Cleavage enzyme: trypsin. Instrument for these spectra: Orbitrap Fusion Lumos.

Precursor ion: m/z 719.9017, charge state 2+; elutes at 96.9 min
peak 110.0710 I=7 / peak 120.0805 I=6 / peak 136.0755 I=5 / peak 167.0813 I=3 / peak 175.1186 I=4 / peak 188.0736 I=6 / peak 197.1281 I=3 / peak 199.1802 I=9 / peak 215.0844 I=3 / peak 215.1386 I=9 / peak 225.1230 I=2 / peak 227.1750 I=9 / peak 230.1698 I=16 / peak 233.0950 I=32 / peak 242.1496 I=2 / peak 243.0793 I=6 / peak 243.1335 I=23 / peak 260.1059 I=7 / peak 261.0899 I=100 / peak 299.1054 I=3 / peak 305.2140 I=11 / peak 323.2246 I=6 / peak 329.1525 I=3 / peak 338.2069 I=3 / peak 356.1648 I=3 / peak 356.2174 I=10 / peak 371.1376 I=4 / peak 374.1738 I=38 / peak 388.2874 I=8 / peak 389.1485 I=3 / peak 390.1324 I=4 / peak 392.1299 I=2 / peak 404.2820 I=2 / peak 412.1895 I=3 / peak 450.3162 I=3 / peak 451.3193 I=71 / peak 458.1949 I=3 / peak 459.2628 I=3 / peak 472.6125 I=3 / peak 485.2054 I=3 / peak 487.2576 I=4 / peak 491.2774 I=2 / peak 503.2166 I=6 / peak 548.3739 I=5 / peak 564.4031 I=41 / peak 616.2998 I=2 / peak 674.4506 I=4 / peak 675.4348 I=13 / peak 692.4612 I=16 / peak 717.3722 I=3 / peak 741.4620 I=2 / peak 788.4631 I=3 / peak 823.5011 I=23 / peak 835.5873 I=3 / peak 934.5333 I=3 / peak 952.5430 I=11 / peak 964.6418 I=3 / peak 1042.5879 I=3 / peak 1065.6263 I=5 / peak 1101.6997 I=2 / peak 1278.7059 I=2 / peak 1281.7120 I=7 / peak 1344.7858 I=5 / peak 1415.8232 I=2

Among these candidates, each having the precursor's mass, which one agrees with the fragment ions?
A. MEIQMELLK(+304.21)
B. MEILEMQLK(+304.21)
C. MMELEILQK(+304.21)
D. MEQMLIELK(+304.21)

Candidate B.

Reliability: near certain, 99%
Assigned peaks:
451.32,y1
564.40,y2
692.46,y3
823.50,y4
952.54,y5
1065.63,y6
261.09,b2
374.17,b3
487.26,b4
616.30,b5
674.45,y3-H2O
675.43,y3-NH3
934.53,y5-H2O
243.08,b2-H2O
356.16,b3-H2O
233.10,a2
459.26,a4
199.18,int IL-CO
215.14,int EI-CO
225.12,int EI-H2O
227.18,int IL
242.15,int QL
243.13,int EI
260.11,int MQ
338.21,int EIL-H2O
356.22,int EIL
371.14,int EMQ-H2O
389.15,int EMQ
305.21,tag ion